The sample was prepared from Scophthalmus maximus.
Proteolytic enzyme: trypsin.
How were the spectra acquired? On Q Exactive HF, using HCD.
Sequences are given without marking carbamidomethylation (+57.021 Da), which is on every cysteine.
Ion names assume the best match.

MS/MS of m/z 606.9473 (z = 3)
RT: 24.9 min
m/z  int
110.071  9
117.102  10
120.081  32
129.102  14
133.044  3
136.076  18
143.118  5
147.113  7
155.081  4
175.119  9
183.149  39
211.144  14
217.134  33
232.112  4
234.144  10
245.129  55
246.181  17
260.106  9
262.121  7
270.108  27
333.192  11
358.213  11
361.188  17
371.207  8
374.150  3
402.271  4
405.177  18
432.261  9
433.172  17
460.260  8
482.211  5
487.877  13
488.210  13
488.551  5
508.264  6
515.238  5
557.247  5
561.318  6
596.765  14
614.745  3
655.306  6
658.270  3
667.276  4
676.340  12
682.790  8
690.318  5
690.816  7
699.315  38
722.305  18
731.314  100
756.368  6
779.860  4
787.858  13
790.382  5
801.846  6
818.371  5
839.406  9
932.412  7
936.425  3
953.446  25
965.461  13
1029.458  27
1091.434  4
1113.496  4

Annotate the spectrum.
y1 +K (147.113) | y2 +S (234.144) | y3 +H (371.207) | y4 +H (508.264) | y5 +M[+15.9949] (655.306) | y6 +Y (818.371) | y7 +N (932.412) | y8 +P (1029.458) | y8 2+ (515.238) | y9 2+ +Y (596.765) | y11 2+ +GD (682.790) | y12 2+ +P (731.314) | y12 3+ (487.877) | y13 2+ +I (787.858) | b2 +FP (245.129) | b3 +I (358.213) | b7 (790.382) | y1-H2O (129.102) | y8-CH4SO (965.461) | y12-CH4SO 2+ (699.315) | y12-H2O 2+ (722.305) | a2 (217.134) | internal PG (155.081) | internal PI-CO (183.149) | internal PI (211.144) | internal PGD (270.108) | internal PGDY (433.172) | imm H (110.071) | imm F (120.081) | imm Y (136.076) | y12 3+ 13C (488.210)

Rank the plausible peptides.
FPIPGDYPNYM[+15.9949]HHSK, secure, 99%